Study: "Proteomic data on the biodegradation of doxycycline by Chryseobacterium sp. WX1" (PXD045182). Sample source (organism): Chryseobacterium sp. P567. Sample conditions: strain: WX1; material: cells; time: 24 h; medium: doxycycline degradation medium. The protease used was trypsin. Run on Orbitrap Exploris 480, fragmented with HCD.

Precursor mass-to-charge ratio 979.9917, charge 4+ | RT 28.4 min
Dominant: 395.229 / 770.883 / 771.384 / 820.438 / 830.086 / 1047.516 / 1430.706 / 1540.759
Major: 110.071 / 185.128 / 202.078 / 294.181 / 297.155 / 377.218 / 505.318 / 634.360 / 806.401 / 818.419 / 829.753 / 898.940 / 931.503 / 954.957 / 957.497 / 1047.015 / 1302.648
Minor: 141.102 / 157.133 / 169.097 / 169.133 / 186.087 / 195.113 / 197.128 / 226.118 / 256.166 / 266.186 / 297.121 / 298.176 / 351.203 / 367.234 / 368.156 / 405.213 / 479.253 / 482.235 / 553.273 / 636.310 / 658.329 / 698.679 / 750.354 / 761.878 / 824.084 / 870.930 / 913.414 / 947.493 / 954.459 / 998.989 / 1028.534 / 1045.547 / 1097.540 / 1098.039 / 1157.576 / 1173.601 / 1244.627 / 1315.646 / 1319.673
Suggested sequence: IAAYVYHINQEQPPVTPAQGGAAPQGTEAHWEK(+229.16)E (99%)
Modifications: a TMT 6/10/11-plex tag on K33
Elemental formula: C173[13C]4H263N46[15N]O54
Precursor error: -0.2 ppm
Cleavages seen: 20 of 33
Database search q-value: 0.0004
Protein: C-type cytochrome (EU348_13255, A0A411DP69)
Protein positions: 260-293
Observed mass: 3915.938 Da
Residues the ladder does not order: I1-A2, Y4-H7, P13-V15, P17-Q19, G20-A22, P24-Q25, G26-T27, K33-E34
Identified fragments: 505.318 (y2), 634.360 (y3), 820.438 (y4), 957.497 (y5), 479.253 (y5^2), 1028.534 (y6), 1157.576 (y7), 1315.646 (y9), 658.329 (y9^2), 1540.759 (y11), 770.883 (y11^2), 806.401 (y12^2), 898.940 (y15^2), 1047.015 (y18^2), 1097.540 (y19^2), 829.753 (y22^3), 185.128 (b2), 256.166 (b3), 818.419 (b7), 931.503 (b8), 1045.547 (b9), 1173.601 (b10), 1302.648 (b11), 1430.706 (b12), 761.878 (y11-18^2), 954.459 (y16-17^2), 157.133 (a2), 141.102 (PA-28 internal), 169.097 (PA internal), 169.133 (PV-28 internal), 186.087 (QG internal), 195.113 (PP internal), 197.128 (PV internal), 226.118 (QP internal), 294.181 (PPV internal), 297.155 (PAQ internal), 298.176 (PVT internal), 395.229 (PPVT internal), 405.213 (AAYV internal), 482.235 (PAQGGA internal), 110.071 (immonium H), 771.384 (y11^2 isotope), 830.086 (y22^3 isotope), 954.957 (y16-17^2 isotope), 1047.516 (y18^2 isotope), 1098.039 (y19^2 isotope)